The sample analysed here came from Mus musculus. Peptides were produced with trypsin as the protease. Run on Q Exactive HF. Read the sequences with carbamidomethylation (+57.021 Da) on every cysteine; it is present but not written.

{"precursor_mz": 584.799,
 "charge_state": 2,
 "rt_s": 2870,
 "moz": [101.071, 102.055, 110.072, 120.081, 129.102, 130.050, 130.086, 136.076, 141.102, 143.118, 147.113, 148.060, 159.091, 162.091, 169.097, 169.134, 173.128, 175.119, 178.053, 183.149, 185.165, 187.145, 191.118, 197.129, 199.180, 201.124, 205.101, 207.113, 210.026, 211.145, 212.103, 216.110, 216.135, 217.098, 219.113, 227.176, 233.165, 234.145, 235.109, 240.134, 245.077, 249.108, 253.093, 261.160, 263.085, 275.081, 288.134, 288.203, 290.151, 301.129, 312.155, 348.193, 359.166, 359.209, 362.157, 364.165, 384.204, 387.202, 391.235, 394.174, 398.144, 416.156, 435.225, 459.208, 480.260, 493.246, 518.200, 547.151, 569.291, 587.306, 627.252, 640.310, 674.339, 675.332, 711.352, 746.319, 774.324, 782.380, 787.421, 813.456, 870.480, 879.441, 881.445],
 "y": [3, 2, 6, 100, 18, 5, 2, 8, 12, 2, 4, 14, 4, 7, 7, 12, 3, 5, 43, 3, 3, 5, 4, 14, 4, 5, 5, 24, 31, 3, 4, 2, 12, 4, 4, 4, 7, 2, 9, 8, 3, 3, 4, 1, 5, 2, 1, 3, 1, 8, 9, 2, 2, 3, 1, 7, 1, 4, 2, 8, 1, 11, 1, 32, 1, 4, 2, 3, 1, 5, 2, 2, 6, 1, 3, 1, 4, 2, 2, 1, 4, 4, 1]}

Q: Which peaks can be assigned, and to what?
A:
mz,ion
148.060,y_1 +E
263.085,y_2 +D
362.157,y_3 +V
459.208,y_4 +P
587.306,y_5 +K
674.339,y_6 +S
787.421,y_7 +L
235.109,b_2 +FS
130.050,y_1-H2O
245.077,y_2-H2O
569.291,y_5-H2O
217.098,b_2-H2O
364.165,b_3-H2O
207.113,a_2
312.155,int(PVD)
348.193,int(SFL)
435.225,int(SFLS)
102.055,E immonium
120.081,F immonium

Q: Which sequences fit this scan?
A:
* FSFLSKPVDE - 99%

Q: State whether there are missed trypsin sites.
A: The peptide contains none.